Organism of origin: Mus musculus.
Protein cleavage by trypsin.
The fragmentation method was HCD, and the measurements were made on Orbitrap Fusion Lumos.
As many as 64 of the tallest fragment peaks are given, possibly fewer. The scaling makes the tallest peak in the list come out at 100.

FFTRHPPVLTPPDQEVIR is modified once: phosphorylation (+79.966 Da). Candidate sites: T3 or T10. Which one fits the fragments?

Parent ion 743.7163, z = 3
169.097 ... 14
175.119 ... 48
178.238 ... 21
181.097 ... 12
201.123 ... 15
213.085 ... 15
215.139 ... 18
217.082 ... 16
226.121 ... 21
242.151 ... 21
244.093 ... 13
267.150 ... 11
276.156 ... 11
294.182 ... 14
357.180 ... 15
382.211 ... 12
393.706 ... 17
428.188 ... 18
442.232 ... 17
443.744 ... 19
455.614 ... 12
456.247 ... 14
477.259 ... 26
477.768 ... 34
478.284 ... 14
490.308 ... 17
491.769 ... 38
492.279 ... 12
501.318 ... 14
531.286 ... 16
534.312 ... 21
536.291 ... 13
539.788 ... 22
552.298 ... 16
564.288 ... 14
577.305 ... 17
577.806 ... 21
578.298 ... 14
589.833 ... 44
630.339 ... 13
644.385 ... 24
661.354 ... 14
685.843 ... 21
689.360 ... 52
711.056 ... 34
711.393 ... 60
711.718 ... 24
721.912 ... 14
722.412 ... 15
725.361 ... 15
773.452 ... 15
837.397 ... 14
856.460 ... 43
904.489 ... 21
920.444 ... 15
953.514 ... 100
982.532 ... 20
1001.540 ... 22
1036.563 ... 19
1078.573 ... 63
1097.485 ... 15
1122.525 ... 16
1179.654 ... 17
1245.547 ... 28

T10 carries the modification: FFTRHPPVLT[Phospho]PPDQEVIR. Ion evidence (b8^2+ at 491.769, b5 at 689.360 and b8 at 982.532) fits T10, not T3.

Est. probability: 99%
Identified fragments:
| m/z | ion |
|---|---|
| 953.514 | y8 |
| 1078.573 | b9-NH3 |
| 711.393 | precursor-H3PO4^3+ isotope |
| 689.360 | b5 |
| 175.119 | y1 |
| 589.833 | b10-H3PO4^2+ |
| 856.460 | y7 |
| 491.769 | b8^2+ |
| 711.056 | precursor-H3PO4^3+ |
| 477.259 | y8^2+ |
| 644.385 | y5 |
| 539.788 | b9-NH3^2+ |
| 982.532 | b8 |
| 1036.563 | y9-H3PO4 |
| 393.706 | b6^2+ |
| 442.232 | b7^2+ |
| 552.298 | b4 |
| 357.180 | internal QEV |
| 722.412 | y13-H3PO4^2+ isotope |
| 721.912 | y13-H3PO4^2+ |
| 294.182 | internal PPV |
| 244.093 | internal DQ |
| 267.150 | a2 |